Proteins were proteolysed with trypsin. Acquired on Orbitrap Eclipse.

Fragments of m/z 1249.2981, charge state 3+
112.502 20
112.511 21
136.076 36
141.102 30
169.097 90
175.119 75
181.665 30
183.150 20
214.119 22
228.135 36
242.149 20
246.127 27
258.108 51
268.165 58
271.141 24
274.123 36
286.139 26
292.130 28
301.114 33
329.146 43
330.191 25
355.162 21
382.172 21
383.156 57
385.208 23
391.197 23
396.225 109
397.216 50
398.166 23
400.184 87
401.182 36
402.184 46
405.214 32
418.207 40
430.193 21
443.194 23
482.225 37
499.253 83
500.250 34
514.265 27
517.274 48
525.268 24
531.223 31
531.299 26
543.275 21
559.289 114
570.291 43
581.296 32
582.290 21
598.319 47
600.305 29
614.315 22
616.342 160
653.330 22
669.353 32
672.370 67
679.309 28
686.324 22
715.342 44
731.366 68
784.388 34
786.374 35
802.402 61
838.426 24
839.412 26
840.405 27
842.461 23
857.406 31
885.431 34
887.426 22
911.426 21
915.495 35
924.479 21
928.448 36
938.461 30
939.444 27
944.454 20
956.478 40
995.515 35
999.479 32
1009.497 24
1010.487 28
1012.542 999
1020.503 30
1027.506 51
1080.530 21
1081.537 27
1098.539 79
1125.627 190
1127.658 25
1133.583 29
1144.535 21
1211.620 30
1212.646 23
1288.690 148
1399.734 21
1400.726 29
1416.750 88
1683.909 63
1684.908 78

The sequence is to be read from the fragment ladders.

At charge 3+, a precursor m/z of 1249.2981 gives a neutral mass of 3744.872 Da.

y ladder as read from the C-terminus, with water plus a proton (19.018) as the base:
y1 175.119: +156.101 = R
y3 418.207: +243.088 = perhaps D + Q, or E + N, or G + W (order unknown)
y4 517.274: +99.067 = V
y5 616.342: +99.068 = V
y6 731.366: +115.024 = D
y7 802.402: +71.036 = A
y8 915.495: +113.093 = L/I
y9 1012.542: +97.047 = P
y10 1125.627: +113.085 = L/I
y11 1288.690: +163.063 = Y
y12 1416.750: +128.060 = Q
y? 1683.909: +267.159 = residues not identified by this step
The gap from the last y ion to the whole peptide (MH+) is 2061.97, which corresponds to residues not identified by this step

b-ion series, N-terminus onward, starting at 1.007 (a proton):
b2 214.119: +213.112 = perhaps G + R, or N + V (order unknown)
b3 271.141: +57.022 = G
b4 400.184: +129.043 = E
b5 499.253: +99.069 = V
b6 598.319: +99.066 = V
b7 669.353: +71.034 = A
b8 784.388: +115.035 = D
b9 885.431: +101.043 = T
b10 956.478: +71.047 = A
b11 1027.506: +71.028 = A
b12 1098.539: +71.033 = A
b13 1211.620: +113.081 = L/I

Between the cleavages of b 1211.620 and y 1683.909, by the precursor mass: 851.36 = residues not identified by this step

These steps get as far as [gap 213.112]GEVVADTAAAL[gap 851.36][gap 267.159]QYLPLADVV[gap 243.088]R, leaving the gaps open. I and L are not distinguished.

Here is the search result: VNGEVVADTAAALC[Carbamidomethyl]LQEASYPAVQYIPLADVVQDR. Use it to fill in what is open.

VN accounts for the 213.112 gap (calc. 213.111).
C[Carbamidomethyl]LQEASY accounts for the 851.36 gap (calc. 851.348).
PAV accounts for the 267.159 gap (calc. 267.158).
QD accounts for the 243.088 gap (calc. 243.086).
Whole peptide: calculated 3744.867 Da, measured 3744.872.

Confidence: 98%
Annotation: 1012.542 [y9], 1125.627 [y10], 616.342 [y5], 1288.690 [y11], 559.289 [internal-PAVQY], 396.225 [internal-PAVQ], 169.097 [internal-PA], 1416.750 [y12], 400.184 [b4], 499.253 [b5], 1098.539 [b12], 1684.908 [y15 isotope], 175.119 [y1], 731.366 [y6], 672.370 [internal-PAVQYI], 1683.909 [y15], 802.402 [y7], 268.165 [internal-PAV], 383.156 [b4-NH3], 258.108 [internal-QE], 1027.506 [b11], 517.274 [y4], 598.319 [b6], 402.184 [internal-C[Carbamidomethyl]LQ], 329.146 [internal-QEA], 956.478 [b10], 418.207 [y3], 482.225 [b5-NH3], 136.076 [immonium Y], 401.182 [y3-NH3], 228.135 [internal-VQ], 274.123 [internal-LC[Carbamidomethyl]], 995.515 [y9-NH3], 915.495 [y8], 885.431 [b9], 500.250 [y4-NH3], 784.388 [b8], 301.114 [internal-NGE], 405.214 [internal-QYI], 581.296 [b6-NH3], 669.353 [b7], 531.223 [internal-C[Carbamidomethyl]LQE], 1211.620 [b13], 938.461 [b10-H2O], 141.102 [internal-PA-CO], 1400.726 [y12-NH3 isotope], 292.130 [internal-QY], 1010.487 [b11-NH3], 1081.537 [b12-H2O isotope], 246.127 [internal-LC[Carbamidomethyl]-CO], 939.444 [b10-NH3], 286.139 [internal-GEV], 271.141 [b3], 1009.497 [b11-H2O], 385.208 [internal-GEVV], 842.461 [y15 2+], 391.197 [internal-VQY], 214.119 [b2], 1399.734 [y12-NH3], 382.172 [b4-H2O], 1080.530 [b12-H2O], 242.149 [internal-LQ]